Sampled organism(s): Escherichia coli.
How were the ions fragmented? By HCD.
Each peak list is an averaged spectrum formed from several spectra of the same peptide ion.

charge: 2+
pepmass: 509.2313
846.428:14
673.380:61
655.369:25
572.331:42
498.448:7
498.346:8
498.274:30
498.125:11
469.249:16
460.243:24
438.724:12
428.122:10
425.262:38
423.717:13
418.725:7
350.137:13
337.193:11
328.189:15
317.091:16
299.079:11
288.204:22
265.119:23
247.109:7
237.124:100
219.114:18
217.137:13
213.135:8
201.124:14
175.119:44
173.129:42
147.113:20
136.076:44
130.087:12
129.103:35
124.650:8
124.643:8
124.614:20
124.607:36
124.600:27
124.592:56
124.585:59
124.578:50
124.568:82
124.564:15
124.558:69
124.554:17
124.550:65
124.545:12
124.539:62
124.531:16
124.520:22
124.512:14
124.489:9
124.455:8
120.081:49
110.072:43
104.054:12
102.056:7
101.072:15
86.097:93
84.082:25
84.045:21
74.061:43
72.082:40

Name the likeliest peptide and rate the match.
#1 T[Phospho]YTFHLR (fairly high, 95%)

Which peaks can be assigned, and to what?
mz,ion
74.061,T immonium
86.097,L/I immonium
110.072,H immonium
120.081,F immonium
136.076,Y immonium
175.119,y1
247.109,b2-98
288.204,y2
317.091,a2
328.189,y5-18^2
337.193,y5^2
418.725,y6^2
425.262,y3
428.122,b3-18
460.243,precursor-98^2
572.331,y4
655.369,y5-18
673.380,y5

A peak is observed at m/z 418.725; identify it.
The ion observed at m/z 418.725 is y6^2. It represents the last 6 residues (YTFHLR), charge 2+.

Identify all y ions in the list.
y1, y2, y3, y4, y5 and y6.

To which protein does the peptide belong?
Dipeptide-binding protein (dppA, P23847), residues 90 to 96.